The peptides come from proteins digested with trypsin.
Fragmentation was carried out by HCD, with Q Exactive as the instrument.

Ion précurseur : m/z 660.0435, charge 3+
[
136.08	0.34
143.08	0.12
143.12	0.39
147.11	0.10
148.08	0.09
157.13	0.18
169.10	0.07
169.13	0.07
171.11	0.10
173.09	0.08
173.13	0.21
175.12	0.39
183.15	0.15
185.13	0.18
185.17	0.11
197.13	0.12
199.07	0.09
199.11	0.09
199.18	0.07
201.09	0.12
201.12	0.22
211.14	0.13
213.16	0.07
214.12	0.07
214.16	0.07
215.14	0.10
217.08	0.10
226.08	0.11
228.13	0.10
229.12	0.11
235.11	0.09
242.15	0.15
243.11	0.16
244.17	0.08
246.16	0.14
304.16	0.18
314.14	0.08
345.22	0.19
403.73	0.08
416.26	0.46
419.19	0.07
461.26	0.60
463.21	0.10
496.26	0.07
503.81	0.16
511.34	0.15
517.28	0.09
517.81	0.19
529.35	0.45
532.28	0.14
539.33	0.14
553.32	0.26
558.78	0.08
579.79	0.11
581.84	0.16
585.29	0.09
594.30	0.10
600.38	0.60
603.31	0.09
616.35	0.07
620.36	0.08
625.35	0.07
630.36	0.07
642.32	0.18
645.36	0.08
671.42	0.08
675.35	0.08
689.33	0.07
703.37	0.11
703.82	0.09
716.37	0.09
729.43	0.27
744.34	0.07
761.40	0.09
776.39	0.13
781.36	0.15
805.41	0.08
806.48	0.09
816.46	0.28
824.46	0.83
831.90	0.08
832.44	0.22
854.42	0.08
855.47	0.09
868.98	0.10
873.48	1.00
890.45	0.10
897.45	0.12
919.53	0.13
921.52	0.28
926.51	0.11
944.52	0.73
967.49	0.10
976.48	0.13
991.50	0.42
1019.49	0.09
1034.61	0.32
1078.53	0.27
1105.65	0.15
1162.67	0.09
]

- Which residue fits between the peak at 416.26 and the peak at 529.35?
  A difference of 113.09 is observed; it matches leucine or isoleucine (L/I), residue mass 113.08.

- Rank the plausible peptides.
  GAILRPTDPLAGSEALAVAR
How sure: secure

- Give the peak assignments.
  y1	175.12
y2	246.16
y3	345.22
y4	416.26
y5	529.35
y6	600.38
y7	729.43
y8	816.46
y9	873.48
y10	944.52
y17^2+	868.98
b3	242.15
b5	511.34
b8	824.46
b9	921.52
b9^2+	461.26
b10	1034.61
b10^2+	517.81
b11	1105.65
b11^2+	553.32
b12	1162.67
b12^2+	581.84
b13^2+	625.35
y9-H2O	855.47
y10-H2O	926.51
b8-H2O^2+	403.73
b13-H2O^2+	616.35
a3	214.16
int AV-CO	143.12
int AI-CO	157.13
int AV	171.11
int EA-CO	173.09
int PL-CO	183.15
int AI	185.13
int TD-H2O	199.07
int PT	199.11
int EA	201.09
int PL	211.14
int TD	217.08
int PTD	314.14

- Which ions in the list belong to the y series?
  y1, y2, y3, y4, y5, y6, y7, y8, y9, y10 and y17.

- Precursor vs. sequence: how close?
  The theoretical value, m/z 660.0409, yields a relative error of +4.0 ppm.

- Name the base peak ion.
  mz=873.48; ion=y9; description=the last 9 residues (GSEALAVAR), charge 1+